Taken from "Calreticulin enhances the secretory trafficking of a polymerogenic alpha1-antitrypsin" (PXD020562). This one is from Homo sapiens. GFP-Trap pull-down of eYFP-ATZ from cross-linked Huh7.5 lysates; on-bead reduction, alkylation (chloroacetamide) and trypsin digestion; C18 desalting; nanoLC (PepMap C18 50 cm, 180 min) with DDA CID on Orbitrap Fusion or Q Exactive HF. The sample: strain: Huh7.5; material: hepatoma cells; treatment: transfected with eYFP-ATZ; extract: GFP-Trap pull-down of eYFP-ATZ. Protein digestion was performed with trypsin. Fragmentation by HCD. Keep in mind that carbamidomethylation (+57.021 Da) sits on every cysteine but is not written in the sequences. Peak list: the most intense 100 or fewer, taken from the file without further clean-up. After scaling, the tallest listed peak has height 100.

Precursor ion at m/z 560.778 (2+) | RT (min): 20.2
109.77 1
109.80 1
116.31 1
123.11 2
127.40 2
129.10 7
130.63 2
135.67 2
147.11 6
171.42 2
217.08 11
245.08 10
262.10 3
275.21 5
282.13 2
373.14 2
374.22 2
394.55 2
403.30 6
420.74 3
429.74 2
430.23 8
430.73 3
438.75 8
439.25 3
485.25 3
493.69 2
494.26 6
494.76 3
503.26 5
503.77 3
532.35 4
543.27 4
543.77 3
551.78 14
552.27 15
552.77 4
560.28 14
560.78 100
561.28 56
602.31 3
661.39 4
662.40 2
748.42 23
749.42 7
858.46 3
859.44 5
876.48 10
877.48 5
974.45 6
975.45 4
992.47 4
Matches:
#1 DEQSEEKKK, near certain
Molecular formula: C45H77N13O20
Monoisotopic mass: 1119.5408 Da
Bonds covered: 8 of 8
Protein: Myosin-9 (MYH9, P35579)
Taxon: Homo sapiens
Measured neutral mass: 1119.541 Da
Order not fixed by the main ion series: none
Explained peaks:
| m/z | ion |
|---|---|
| 129.10 | y_1-H2O |
| 147.11 | y_1 |
| 217.08 | a_2 |
| 245.08 | b_2 |
| 275.21 | y_2 |
| 373.14 | b_3 |
| 403.30 | y_3 |
| 429.74 | y_7-H2O²⁺ |
| 430.23 | y_7-NH3²⁺ |
| 438.75 | y_7²⁺ |
| 439.25 | y_7²⁺ M+1 |
| 494.26 | y_8-H2O²⁺ |
| 494.76 | y_8-H2O²⁺ M+1 |
| 503.26 | y_8²⁺ |
| 503.77 | y_8²⁺ M+1 |
| 532.35 | y_4 |
| 551.78 | precursor-H2O²⁺ |
| 552.27 | precursor-NH3²⁺ |
| 552.77 | precursor-NH3²⁺ M+1 |
| 560.78 | precursor²⁺ |
| 561.28 | precursor²⁺ M+1 |
| 661.39 | y_5 |
| 662.40 | y_5 M+1 |
| 748.42 | y_6 |
| 749.42 | y_6 M+1 |
| 858.46 | y_7-H2O |
| 876.48 | y_7 |
| 877.48 | y_7 M+1 |
| 974.45 | b_8 |
| 975.45 | b_8 M+1 |